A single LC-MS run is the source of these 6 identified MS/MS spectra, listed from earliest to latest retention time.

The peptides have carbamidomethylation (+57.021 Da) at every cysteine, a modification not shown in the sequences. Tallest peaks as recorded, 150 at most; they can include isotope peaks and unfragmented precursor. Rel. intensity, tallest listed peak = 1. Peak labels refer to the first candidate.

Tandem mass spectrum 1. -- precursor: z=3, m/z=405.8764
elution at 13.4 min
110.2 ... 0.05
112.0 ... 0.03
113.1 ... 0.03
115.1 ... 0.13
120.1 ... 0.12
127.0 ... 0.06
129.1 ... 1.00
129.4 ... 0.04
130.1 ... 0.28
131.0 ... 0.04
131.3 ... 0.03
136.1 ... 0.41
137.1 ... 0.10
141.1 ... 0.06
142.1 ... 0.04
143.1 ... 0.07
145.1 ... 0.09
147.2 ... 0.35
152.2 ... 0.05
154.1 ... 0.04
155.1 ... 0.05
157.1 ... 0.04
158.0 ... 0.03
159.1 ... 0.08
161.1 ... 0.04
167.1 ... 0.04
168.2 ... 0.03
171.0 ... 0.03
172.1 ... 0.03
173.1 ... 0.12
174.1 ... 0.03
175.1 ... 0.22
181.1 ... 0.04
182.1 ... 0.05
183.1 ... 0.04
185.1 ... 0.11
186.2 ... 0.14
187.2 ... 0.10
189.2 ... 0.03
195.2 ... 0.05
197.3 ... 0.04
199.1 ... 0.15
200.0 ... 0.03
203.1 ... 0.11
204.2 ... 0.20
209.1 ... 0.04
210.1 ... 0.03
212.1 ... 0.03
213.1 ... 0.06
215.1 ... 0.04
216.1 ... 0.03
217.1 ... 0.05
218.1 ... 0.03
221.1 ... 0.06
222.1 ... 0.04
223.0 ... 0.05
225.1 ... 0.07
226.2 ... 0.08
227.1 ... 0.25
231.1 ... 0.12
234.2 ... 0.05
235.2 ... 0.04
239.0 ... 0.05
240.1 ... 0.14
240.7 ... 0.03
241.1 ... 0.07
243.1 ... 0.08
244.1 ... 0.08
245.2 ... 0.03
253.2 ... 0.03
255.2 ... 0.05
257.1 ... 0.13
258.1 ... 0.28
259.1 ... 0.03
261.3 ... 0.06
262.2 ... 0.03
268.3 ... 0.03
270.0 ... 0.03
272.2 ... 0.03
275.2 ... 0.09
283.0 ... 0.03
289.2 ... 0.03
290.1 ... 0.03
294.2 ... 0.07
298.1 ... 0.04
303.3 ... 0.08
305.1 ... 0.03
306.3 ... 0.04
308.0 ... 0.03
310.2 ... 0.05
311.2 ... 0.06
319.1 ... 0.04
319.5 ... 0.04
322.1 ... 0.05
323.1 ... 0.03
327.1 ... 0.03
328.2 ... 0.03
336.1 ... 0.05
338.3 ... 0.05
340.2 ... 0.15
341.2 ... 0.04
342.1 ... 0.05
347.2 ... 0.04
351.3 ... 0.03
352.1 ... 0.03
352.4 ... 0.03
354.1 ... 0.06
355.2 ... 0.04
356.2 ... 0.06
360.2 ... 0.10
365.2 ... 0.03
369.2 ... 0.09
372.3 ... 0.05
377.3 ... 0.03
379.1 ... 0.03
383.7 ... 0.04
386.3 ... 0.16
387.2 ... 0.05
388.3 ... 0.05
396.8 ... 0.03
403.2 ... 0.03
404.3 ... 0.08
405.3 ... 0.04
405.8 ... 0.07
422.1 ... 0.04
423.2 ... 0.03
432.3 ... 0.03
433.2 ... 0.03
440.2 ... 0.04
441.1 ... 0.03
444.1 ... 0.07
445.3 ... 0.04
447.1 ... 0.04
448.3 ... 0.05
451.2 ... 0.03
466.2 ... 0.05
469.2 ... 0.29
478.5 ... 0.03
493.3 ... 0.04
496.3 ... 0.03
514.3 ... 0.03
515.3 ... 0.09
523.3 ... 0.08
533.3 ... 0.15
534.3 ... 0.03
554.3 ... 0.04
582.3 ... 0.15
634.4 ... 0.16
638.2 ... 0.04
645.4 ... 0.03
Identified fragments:
y1 147.2
y2 275.2
y4 533.3
y5 634.4
b2 115.1
b3 243.1
b4 340.2
b5 469.2
b6 582.3
y1-H2O 129.1
y3-H2O 386.3
y4-H2O 515.3
y4 M+1 534.3
Best match: GGKPELTEEQK, near certain, 99%
Modifications: none
Explained intensity: 26%
Bond coverage: 8 of 10
Order not fixed by the main ion series: none

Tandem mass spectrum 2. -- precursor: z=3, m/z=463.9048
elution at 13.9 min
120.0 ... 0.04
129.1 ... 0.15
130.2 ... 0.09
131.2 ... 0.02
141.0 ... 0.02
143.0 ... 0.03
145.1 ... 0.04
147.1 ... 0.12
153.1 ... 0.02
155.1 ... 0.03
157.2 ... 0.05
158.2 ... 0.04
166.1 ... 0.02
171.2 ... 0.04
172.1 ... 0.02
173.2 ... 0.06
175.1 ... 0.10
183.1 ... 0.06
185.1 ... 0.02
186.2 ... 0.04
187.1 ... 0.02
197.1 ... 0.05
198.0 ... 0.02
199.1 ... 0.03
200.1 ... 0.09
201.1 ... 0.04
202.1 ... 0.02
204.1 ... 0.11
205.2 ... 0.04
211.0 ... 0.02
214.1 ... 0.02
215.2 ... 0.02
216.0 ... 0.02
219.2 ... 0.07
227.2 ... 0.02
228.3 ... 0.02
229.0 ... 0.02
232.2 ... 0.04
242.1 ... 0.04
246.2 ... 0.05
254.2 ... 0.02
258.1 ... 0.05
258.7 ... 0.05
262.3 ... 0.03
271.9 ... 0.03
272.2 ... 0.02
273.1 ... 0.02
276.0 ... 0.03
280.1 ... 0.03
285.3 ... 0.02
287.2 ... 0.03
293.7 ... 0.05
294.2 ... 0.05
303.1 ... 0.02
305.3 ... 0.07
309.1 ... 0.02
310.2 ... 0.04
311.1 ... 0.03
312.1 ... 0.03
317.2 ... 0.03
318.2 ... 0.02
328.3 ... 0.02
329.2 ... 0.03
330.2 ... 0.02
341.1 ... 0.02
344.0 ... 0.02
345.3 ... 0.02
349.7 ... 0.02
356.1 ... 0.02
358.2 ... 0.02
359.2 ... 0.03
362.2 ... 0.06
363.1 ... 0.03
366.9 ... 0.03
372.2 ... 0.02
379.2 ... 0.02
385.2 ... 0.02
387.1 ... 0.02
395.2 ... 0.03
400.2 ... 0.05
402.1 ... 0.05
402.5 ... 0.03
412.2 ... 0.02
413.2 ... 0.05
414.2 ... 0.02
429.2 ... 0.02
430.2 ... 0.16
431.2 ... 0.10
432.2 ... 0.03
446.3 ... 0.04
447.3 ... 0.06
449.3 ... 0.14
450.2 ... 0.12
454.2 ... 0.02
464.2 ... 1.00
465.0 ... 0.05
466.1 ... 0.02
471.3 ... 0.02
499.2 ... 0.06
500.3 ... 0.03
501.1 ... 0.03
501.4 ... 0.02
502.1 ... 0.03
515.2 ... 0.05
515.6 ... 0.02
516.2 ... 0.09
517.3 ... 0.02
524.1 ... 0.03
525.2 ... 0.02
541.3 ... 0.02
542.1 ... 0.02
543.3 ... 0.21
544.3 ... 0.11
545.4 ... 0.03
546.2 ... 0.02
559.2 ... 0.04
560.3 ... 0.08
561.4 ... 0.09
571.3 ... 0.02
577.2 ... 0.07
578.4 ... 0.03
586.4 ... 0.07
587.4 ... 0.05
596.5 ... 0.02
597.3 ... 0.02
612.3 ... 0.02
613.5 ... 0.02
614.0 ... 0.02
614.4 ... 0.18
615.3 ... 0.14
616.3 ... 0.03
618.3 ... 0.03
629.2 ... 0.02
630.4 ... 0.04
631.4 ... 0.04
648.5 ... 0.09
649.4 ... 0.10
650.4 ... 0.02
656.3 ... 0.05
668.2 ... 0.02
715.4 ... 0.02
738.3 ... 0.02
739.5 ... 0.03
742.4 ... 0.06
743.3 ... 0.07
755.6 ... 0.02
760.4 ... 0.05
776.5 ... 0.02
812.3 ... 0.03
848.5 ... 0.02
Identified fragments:
y1 147.1
y2 204.1
y3 305.3
y4 362.2
y5 449.3
y6 577.2
y7 648.5
y8 776.5
b2 214.1
b3 329.2
b4 430.2
b6 614.4
b7 742.4
y1-H2O 129.1
b5 or b11++ 543.3
y6 M+1 578.4
Best match: GRDTIAQAQSGTGK, near certain, 99%
Modifications: none
Explained intensity: 21%
Bond coverage: 11 of 13
Order not fixed by the main ion series: G1-R2, I5-A6

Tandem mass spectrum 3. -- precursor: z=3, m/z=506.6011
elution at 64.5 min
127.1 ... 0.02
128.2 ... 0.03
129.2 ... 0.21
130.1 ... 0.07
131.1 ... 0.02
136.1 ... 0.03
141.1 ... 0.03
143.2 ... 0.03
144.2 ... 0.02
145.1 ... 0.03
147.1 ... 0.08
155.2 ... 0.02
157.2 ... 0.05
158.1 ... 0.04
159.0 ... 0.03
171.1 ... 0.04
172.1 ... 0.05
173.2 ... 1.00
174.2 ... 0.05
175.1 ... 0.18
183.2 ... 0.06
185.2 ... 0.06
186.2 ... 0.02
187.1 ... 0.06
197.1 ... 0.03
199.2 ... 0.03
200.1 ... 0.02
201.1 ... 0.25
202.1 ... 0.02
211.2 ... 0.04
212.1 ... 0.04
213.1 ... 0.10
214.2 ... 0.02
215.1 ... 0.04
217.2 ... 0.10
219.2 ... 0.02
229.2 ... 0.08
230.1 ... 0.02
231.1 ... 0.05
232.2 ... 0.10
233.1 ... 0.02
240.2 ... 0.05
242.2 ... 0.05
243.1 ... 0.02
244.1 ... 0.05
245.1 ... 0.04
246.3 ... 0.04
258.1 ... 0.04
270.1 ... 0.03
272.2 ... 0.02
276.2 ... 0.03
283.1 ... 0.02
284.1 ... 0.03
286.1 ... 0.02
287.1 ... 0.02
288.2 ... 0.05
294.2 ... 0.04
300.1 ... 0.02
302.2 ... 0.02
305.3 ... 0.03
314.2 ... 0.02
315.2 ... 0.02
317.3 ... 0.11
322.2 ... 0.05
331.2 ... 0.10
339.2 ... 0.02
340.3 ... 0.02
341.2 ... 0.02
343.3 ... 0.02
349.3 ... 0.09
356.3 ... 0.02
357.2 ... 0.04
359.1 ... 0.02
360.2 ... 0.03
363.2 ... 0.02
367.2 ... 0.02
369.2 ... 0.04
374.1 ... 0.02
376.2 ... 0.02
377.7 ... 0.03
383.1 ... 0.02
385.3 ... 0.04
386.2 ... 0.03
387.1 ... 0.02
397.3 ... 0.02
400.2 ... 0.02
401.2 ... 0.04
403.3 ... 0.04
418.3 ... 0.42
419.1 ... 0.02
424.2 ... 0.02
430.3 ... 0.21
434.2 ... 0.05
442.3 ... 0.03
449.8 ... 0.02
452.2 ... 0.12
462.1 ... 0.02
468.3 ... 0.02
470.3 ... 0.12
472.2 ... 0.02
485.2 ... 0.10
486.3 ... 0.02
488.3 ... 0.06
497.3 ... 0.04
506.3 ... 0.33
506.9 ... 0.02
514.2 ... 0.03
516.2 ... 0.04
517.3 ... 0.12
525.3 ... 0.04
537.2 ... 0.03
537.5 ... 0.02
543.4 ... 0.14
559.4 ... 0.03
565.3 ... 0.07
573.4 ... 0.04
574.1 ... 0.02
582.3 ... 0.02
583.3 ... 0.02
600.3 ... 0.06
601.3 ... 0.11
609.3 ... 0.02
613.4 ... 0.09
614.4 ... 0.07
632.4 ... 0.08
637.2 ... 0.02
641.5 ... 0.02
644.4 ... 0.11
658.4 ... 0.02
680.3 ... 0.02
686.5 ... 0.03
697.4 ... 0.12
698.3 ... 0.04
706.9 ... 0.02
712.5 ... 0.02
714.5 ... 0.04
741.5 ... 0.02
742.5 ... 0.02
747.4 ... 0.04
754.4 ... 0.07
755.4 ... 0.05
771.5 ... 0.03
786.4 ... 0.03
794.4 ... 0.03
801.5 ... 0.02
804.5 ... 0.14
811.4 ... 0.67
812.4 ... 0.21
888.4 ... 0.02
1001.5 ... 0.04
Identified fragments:
y1 175.1
y3 317.3
y4 418.3
y5 517.3
y6 632.4
y7 747.4
y8 804.5
b2 242.2
b3 357.2
b4 470.3
b6 714.5
b7 771.5
b9 1001.5
b6-NH3 697.4
b5 or b11++ 601.3
y4 M+1 419.1
b6-NH3 M+1 698.3
Best match: IKDIMIGDDVTAAR, near certain, 99%
Modifications: none
Explained intensity: 18%
Bond coverage: 10 of 13
Order not fixed by the main ion series: I1-K2, M5-I6

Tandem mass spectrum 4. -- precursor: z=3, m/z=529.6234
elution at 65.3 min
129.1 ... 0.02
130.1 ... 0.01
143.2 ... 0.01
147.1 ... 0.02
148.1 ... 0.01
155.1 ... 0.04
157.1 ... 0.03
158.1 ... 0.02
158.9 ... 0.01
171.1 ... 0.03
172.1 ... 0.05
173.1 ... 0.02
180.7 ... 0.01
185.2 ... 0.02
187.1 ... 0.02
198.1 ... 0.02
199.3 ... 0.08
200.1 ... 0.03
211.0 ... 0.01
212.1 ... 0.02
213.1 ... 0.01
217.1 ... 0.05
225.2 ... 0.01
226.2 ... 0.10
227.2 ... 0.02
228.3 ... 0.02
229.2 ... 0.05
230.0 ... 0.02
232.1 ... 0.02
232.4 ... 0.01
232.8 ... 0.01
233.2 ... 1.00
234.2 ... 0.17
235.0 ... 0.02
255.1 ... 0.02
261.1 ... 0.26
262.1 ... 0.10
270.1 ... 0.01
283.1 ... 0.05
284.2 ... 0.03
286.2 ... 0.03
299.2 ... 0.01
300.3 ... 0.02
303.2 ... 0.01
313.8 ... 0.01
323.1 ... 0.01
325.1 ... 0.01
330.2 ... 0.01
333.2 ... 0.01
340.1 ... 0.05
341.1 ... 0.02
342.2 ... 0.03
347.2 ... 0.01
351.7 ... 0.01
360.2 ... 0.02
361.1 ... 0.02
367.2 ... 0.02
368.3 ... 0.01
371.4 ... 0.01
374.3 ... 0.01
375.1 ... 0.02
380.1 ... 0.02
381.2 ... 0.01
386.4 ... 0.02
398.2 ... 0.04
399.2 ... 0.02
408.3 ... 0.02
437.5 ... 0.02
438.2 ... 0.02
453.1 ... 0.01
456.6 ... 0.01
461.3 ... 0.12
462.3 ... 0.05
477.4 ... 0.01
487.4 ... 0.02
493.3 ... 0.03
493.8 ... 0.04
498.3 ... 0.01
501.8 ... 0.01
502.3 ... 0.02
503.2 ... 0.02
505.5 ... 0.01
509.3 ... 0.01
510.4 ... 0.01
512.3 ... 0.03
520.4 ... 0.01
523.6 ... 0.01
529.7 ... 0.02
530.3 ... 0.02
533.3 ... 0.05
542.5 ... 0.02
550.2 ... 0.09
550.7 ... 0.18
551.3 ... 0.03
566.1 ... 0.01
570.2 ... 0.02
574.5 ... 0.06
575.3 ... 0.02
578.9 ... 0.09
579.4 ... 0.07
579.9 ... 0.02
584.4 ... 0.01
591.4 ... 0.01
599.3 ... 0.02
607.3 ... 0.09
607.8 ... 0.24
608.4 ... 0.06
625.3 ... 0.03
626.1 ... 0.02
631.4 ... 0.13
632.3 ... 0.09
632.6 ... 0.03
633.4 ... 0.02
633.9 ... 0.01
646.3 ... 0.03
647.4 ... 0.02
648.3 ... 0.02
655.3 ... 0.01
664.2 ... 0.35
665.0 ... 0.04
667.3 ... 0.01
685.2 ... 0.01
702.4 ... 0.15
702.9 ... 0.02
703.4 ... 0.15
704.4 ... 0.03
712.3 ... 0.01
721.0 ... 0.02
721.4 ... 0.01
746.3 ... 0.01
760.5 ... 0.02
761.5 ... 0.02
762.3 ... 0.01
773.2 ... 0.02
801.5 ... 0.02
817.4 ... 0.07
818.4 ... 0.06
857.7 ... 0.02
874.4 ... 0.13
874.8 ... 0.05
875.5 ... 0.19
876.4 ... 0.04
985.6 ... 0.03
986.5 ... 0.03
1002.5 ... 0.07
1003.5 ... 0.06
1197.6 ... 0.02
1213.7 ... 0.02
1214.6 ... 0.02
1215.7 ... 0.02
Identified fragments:
y1 147.1
y3 360.2
y4 461.3
y5 574.5
y6 631.4
y7 702.4
y8 817.4
y9 874.4
y10 1002.5
y11++ 550.7
y12++ 578.9
y13++ 607.8
y14++ 664.2
b2 261.1
y1-H2O 129.1
a2 233.2
y5 M+1 575.3
Best match: FIIGGPQGDAGLTGRK, near certain, 99%
Modifications: none
Explained intensity: 44%
Bond coverage: 13 of 15
Order not fixed by the main ion series: F1-I2, G14-R15

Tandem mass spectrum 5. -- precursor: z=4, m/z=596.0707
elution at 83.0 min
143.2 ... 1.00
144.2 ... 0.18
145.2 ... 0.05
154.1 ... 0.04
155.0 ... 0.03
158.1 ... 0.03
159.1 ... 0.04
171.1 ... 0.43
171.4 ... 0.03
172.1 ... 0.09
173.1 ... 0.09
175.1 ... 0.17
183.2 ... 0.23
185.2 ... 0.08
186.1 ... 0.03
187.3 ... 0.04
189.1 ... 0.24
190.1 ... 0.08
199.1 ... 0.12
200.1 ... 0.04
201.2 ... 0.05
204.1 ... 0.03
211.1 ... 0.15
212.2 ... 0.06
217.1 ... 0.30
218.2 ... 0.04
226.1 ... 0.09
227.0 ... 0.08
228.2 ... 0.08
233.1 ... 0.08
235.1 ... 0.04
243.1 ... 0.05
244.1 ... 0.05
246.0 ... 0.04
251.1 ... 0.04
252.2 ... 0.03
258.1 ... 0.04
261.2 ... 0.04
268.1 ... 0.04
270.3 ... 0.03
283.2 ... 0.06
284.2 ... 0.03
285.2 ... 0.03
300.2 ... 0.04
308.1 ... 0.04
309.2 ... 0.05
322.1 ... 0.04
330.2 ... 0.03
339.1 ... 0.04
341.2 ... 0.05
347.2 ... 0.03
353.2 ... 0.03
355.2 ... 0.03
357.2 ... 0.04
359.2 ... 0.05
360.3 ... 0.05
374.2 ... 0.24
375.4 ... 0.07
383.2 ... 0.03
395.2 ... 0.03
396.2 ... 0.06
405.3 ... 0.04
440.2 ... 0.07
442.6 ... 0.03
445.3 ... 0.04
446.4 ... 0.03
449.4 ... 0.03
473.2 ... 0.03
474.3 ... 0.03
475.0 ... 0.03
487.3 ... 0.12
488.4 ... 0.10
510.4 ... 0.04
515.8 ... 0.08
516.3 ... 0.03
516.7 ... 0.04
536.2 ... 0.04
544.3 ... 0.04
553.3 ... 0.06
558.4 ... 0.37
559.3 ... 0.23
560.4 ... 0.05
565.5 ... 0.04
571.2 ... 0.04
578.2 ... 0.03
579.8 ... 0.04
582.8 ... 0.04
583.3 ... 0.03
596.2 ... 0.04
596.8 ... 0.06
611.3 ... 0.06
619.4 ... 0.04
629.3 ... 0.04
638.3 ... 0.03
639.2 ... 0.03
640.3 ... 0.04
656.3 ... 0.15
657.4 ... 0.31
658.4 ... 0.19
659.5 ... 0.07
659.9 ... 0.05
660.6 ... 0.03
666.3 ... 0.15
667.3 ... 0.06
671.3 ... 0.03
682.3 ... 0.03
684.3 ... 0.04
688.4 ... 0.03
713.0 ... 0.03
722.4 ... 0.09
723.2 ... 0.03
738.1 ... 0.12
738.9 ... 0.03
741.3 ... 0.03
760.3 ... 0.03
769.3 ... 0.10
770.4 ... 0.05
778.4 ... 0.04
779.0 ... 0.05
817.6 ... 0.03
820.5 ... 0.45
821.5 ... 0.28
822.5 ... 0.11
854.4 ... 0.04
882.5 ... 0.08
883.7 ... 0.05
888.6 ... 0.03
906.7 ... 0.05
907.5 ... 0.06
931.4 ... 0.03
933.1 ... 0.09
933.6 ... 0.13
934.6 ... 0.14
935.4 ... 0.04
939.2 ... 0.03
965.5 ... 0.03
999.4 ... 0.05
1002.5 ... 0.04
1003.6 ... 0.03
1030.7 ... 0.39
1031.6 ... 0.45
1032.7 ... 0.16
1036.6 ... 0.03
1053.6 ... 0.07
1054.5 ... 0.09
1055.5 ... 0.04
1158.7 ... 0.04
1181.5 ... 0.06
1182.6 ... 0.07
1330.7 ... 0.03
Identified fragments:
y1 175.1
y3 374.2
y4 487.3
y5 558.4
y6 657.4
y7 820.5
y8 933.6
y9 1030.7
y10 1158.7
y13++ 722.4
y20+++ 738.1
b2 171.1
b3 258.1
b7-H2O 671.3
a2 143.2
y3 M+1 375.4
y7 M+1 821.5
Best match: AVSEMNGHLLGNKPLYVALAQR, near certain, 98%
Modifications: none
Explained intensity: 34%
Bond coverage: 12 of 21
Order not fixed by the main ion series: A1-V2, E4-L9, L10-N12, A20-Q21

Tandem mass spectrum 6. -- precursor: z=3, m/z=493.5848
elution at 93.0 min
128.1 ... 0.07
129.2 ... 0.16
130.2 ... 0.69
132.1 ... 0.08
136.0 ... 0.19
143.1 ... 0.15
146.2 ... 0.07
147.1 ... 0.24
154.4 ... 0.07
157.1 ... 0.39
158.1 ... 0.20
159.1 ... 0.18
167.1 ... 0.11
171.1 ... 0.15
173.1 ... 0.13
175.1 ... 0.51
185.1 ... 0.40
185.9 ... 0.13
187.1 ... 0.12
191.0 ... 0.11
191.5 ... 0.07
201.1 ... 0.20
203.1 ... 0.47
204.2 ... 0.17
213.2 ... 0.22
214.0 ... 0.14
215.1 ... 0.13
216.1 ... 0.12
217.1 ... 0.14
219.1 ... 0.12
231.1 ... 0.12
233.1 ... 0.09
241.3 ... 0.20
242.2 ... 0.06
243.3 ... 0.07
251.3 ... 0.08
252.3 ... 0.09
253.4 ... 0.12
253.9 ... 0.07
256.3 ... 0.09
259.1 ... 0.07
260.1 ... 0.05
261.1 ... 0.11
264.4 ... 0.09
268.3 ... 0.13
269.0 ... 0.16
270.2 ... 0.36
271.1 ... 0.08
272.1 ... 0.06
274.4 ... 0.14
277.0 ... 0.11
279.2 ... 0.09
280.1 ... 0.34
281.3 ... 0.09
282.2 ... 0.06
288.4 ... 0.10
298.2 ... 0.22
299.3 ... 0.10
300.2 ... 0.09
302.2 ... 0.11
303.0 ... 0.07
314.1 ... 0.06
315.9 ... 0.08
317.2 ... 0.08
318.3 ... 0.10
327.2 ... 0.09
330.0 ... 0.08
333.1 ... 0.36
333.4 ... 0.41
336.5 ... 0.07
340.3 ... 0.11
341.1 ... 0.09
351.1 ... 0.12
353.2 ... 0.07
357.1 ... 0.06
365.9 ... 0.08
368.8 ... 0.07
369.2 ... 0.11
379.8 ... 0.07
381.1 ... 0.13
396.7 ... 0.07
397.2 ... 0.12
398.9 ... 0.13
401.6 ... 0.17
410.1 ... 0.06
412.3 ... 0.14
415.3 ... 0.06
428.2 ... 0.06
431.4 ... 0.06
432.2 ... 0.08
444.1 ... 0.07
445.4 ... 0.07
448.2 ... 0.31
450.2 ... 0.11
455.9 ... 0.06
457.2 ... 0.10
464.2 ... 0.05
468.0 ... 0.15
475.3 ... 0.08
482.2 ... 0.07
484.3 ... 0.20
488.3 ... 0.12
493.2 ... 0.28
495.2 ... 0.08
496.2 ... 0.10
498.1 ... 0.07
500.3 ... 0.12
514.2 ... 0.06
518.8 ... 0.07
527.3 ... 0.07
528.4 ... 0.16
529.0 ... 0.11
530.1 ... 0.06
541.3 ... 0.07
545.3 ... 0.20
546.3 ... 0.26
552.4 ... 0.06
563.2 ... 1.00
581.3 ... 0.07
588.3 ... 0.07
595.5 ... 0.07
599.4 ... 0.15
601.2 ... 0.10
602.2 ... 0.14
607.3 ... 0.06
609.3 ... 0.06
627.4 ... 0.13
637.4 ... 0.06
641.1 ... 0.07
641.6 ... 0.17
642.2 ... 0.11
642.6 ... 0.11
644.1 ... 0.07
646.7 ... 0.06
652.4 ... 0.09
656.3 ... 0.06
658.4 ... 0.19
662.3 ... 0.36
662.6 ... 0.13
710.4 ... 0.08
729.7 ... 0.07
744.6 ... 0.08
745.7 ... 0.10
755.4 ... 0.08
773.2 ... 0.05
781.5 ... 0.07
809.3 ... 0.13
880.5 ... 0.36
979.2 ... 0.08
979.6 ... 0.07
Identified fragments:
y1 175.1
y3 333.1
y4 448.2
y5 563.2
y6 662.3
y8 880.5
y9 979.6
b2 203.1
b5 500.3
b6 599.4
y1-H2O 157.1
y2-NH3 259.1
y5-H2O 545.3
b2-H2O 185.1
b4-H2O 369.2
Best match: TTPSIVAFVDDGTR, near certain, 99%
Modifications: none
Explained intensity: 24%
Bond coverage: 8 of 13
Order not fixed by the main ion series: P3-I5, A7-F8, G12-T13

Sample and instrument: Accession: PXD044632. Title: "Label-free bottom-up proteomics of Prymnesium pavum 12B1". Sample organism: Prymnesium parvum. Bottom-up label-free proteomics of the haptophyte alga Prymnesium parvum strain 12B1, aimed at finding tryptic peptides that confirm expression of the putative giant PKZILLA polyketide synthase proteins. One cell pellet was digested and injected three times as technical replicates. Experimental condition: strain: 12B1; material: lyophilized cell pellet; extract: tryptic peptides (urea/SDS lysate). The digestion used trypsin. Spectra from Orbitrap Fusion, fragmentation method HCD. Fragment m/z values are accurate only to about 0.5.